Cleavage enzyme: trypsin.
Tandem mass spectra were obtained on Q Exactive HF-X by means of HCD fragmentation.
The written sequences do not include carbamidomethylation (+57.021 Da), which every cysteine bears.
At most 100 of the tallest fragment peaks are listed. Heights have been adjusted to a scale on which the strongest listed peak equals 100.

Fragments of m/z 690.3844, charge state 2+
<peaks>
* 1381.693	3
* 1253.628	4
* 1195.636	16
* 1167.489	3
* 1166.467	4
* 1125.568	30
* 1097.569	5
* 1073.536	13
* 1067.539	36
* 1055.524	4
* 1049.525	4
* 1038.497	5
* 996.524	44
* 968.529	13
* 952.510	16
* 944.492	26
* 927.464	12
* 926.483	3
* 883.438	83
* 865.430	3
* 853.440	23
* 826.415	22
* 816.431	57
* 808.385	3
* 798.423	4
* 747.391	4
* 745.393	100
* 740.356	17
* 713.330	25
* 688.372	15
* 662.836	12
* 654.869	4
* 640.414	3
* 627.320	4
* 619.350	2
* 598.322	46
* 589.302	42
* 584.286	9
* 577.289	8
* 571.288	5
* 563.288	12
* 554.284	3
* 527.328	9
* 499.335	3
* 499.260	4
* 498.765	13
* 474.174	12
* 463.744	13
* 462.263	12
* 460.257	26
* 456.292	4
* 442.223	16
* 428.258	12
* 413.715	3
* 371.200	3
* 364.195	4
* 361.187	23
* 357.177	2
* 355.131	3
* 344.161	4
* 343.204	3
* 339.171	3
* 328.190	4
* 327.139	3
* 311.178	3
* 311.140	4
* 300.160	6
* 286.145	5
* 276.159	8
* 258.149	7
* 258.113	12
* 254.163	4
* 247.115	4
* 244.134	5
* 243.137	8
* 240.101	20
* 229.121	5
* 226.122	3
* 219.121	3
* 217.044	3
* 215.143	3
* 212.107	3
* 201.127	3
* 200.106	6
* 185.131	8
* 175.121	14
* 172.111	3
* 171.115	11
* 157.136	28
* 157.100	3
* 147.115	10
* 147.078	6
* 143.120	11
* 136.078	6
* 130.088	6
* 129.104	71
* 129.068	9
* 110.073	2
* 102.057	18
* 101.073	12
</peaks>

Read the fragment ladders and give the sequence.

Precursor m/z 690.3844, charge 2+, neutral mass 1378.754 Da.

With water plus a proton (19.018) as the starting point, the y ladder from the C-terminus reads:
y1 147.115: +128.097 = K
y2 276.159: +129.044 = E
y4 462.263: +186.104 = a gap, perhaps S + V
y5 577.289: +115.026 = D
y6 740.356: +163.067 = Y
y7 853.440: +113.084 = L/I
y8 952.510: +99.070 = V
y9 1067.539: +115.029 = D
y10 1195.636: +128.097 = K
Remainder from the last y ion to MH+: 184.13 = a gap, perhaps A + L/I

b series from the N-terminal end, starting value H+ (1.007):
b2 185.131: +184.124 = a gap, perhaps A + L/I
b4 428.258: +243.127 = a gap, perhaps D + K, or R + S
b5 527.328: +99.070 = V
b6 640.414: +113.086 = L/I

Together the steps give [gap 184.124]KDVLYD[gap 186.104]EK, with each open stretch written as its mass. L stands for leucine or isoleucine, which have the same mass.

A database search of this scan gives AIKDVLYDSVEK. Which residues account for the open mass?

184.124 = AI (calculated 184.121)
186.104 = SV (calculated 186.100)
Its calculated mass is 1378.734 Da, and the precursor gives 1378.754.

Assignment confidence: 0.99
Labelled peaks:
ion	m/z
y1-H2O	129.104
y10++	598.322
y9	1067.539
a2	157.136
y7	853.440
imm(E)	102.057
y6	740.356
y8	952.510
y10	1195.636
y4	462.263
b4	428.258
y1	147.115
b5	527.328
b2	185.131
y2	276.159
y5	577.289
y2-H2O	258.149
imm(Y)	136.078
y1-NH3	130.088
y9-H2O	1049.525
int(DVL)	328.190
int(IKDV)	456.292
y11++	654.869
int(KDV)	343.204
b6	640.414
a5	499.335
Probable second peptide in the scan: RPNTDELGLEQAGVEVGER/3 at m/z 690.36, with y1 175.121, b2 254.163, y3 361.187, y4 460.257, b5 584.286, y5 589.302, y6 688.372, b6 713.330, y7 745.393, y8 816.431, b7 826.415, b8 883.438, y9 944.492, b9 996.524, y10 1073.536, b10 1125.568, b11 1253.628, b13 1381.693